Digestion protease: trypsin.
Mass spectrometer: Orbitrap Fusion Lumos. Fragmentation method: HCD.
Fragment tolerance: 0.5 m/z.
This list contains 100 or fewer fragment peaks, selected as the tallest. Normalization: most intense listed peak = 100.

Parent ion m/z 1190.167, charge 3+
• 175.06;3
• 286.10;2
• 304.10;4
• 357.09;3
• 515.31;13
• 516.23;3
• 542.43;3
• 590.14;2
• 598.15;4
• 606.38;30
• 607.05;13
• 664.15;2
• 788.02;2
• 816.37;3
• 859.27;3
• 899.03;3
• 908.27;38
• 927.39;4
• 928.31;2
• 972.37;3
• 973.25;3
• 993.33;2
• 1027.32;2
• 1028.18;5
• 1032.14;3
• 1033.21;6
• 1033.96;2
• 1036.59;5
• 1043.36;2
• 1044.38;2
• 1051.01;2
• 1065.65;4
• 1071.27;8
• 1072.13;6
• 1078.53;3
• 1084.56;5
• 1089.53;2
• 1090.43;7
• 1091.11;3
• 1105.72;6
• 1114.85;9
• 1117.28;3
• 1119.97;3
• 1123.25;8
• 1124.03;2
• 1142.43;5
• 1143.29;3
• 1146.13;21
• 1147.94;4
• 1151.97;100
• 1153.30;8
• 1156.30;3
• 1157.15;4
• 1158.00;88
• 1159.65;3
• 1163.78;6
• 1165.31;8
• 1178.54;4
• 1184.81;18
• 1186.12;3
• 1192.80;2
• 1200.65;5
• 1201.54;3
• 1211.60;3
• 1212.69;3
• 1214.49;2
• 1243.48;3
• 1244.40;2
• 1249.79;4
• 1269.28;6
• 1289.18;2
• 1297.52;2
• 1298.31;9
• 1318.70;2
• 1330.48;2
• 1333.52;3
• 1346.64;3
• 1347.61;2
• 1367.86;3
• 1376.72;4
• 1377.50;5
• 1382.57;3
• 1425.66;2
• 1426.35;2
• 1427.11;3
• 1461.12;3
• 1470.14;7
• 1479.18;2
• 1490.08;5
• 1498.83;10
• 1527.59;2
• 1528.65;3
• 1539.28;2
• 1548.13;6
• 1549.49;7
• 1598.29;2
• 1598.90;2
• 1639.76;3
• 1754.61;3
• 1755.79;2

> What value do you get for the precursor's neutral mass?
First m/z − 1.00728, then × 3: 3567.479 Da.

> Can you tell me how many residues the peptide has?
34 residues long.

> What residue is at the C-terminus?
The residue is arginine (R).

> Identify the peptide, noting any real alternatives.
SDTATGGESAGHATSS(+79.97)QEPSGC(+57.02)SDQRPAEDLNIR
Posterior probability: 90%
Close rivals: none

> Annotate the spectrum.
515.31	y4
927.39	y8
1211.60	y10
606.38	y10^2+
908.27	y16^2+
972.37	y17^2+
1036.59	y18^2+
1119.97	y19^2+
1163.78	y20^2+
1249.79	y22^2+
1346.64	y24^2+
1425.66	y26^2+
1490.08	y27^2+
1123.25	y32^3+
304.10	b3
1142.43	b13
1330.48	b15
1754.61	b18
1078.53	b22^2+
1114.85	y20-H3PO4^2+
1165.31	y21-H3PO4^2+
1200.65	y22-H3PO4^2+
1269.28	y23-H3PO4^2+
1376.72	y26-H3PO4^2+
286.10	b3-H2O
357.09	b4-H2O
1527.59	b17-H3PO4
1158.00	precursor-H3PO4^3+
516.23	y4 13C
928.31	y8 13C
1143.29	b13 13C
1755.79	b18 13C

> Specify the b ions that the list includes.
b3, b13, b15, b18 and b22.